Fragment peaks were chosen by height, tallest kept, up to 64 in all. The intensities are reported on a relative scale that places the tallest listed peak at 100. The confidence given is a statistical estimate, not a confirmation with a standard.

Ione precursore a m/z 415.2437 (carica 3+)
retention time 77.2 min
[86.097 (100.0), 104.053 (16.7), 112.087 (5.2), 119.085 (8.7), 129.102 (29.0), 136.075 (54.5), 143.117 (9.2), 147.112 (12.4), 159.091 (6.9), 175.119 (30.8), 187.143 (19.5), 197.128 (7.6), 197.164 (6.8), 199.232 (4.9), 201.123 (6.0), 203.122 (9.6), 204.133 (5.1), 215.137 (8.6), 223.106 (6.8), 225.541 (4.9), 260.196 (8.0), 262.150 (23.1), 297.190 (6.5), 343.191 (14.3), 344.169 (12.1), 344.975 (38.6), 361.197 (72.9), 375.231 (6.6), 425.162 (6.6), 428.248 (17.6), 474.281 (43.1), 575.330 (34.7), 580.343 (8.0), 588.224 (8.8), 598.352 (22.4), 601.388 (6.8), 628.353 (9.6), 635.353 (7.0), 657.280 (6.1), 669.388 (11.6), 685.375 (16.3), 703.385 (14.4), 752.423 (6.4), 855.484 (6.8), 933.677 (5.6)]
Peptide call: KLEGLGATIWR
Assignment confidence: 99%
Competing matches: -
Modified residues: none
Elemental formula: C57H94N16O15
Calculated monoisotopic mass: 1242.7085 Da
Precursor mass error: +0.7 ppm
Explained intensity: 61%
Bonds covered: 7 of 10
Source protein: UDP-N-acetylglucosamine 1-carboxyvinyltransferase (murA, A0ABM5M284)
Protein's organism: Bacillus atrophaeus
Residues the ladder does not order: K1-G4
Fragment matches:
[86.097 (100.0) = imm. L/I, 104.053 (16.7) = n/a, 112.087 (5.2) = imm. R-NH3, 119.085 (8.7) = n/a, 129.102 (29.0) = n/a, 136.075 (54.5) = n/a, 143.117 (9.2) = n/a, 147.112 (12.4) = n/a, 159.091 (6.9) = imm. W, 175.119 (30.8) = y_1+, 187.143 (19.5) = int. TI-CO, 197.128 (7.6) = int. TI-H2O, 197.164 (6.8) = n/a, 199.232 (4.9) = n/a, 201.123 (6.0) = n/a, 203.122 (9.6) = n/a, 204.133 (5.1) = n/a, 215.137 (8.6) = int. TI, 223.106 (6.8) = n/a, 225.541 (4.9) = n/a, 260.196 (8.0) = n/a, 262.150 (23.1) = n/a, 297.190 (6.5) = n/a, 343.191 (14.3) = y_6-H2O++, 344.169 (12.1) = y_2-NH3+, 344.975 (38.6) = n/a, 361.197 (72.9) = y_2+, 375.231 (6.6) = n/a, 425.162 (6.6) = n/a, 428.248 (17.6) = b_4+, 474.281 (43.1) = y_3+, 575.330 (34.7) = y_4+, 580.343 (8.0) = b_6-H2O+, 588.224 (8.8) = n/a, 598.352 (22.4) = b_6+, 601.388 (6.8) = n/a, 628.353 (9.6) = y_5-H2O+, 635.353 (7.0) = n/a, 657.280 (6.1) = n/a, 669.388 (11.6) = b_7+, 685.375 (16.3) = y_6-H2O+, 703.385 (14.4) = y_6+, 752.423 (6.4) = b_8-H2O+, 855.484 (6.8) = y_8-H2O+, 933.677 (5.6) = n/a]

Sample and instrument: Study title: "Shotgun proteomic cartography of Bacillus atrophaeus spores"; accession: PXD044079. Sample organism: Bacillus atrophaeus ATCC 9372. Proteins were cut into peptides with trypsin. Mass spectrometer: Q Exactive HF.